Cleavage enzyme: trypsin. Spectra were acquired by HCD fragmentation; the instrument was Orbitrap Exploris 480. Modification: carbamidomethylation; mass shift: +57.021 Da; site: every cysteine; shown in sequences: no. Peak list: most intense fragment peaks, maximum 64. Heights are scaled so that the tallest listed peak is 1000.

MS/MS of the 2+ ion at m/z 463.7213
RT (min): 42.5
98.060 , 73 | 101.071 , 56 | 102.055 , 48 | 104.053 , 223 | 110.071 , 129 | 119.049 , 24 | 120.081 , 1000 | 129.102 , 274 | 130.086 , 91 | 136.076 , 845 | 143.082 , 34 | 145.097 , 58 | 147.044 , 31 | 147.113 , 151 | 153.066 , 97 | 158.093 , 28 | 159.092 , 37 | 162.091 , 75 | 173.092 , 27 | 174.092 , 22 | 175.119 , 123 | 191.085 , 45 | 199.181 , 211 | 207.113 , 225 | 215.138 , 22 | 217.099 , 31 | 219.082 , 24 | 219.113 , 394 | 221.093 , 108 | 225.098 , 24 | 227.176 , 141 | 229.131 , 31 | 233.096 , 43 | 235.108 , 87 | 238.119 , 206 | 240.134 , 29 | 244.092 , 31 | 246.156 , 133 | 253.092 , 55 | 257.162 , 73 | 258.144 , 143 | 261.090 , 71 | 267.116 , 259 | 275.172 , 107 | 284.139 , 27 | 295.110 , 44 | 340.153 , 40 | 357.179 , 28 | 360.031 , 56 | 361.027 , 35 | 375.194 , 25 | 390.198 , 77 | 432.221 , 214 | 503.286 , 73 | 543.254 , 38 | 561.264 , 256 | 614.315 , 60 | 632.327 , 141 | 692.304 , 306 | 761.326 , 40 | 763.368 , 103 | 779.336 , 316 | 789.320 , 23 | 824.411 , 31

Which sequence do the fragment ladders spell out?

Precursor m/z = 463.7213, charge = 2+, neutral mass = 925.428 Da.

Stepping through the y ions from the C-terminus, beginning from water plus a proton (19.018):
y1 147.113: +128.095 = K
y2 275.172: +128.059 = Q
y3 390.198: +115.026 = D
y4 503.286: +113.088 = L/I
y5 632.327: +129.041 = E
y6 763.368: +131.041 = M
From the last y ion up to MH+: 163.07 = Y

Peptide: YMELDQK | calculated mass: 925.422 Da. The mass differences alone cannot distinguish L from I.

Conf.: probable, 90%
Peak assignments:
m/z 101.071: immonium Q
m/z 102.055: immonium E
m/z 104.053: immonium M
m/z 129.102: y1-18
m/z 130.086: y1-17
m/z 136.076: immonium Y
m/z 147.113: y1
m/z 257.162: y2-18
m/z 258.144: y2-17
m/z 267.116: a2
m/z 275.172: y2
m/z 295.110: b2
m/z 357.179: internal-LDQ
m/z 390.198: y3
m/z 503.286: y4
m/z 614.315: y5-18
m/z 632.327: y5
m/z 763.368: y6
Apparently also in the isolation window: FSMEGEAR (2+), giving y1 175.119, b2 235.108, y2 246.156, y4 432.221, y5 561.264, y6 692.304, y7 779.336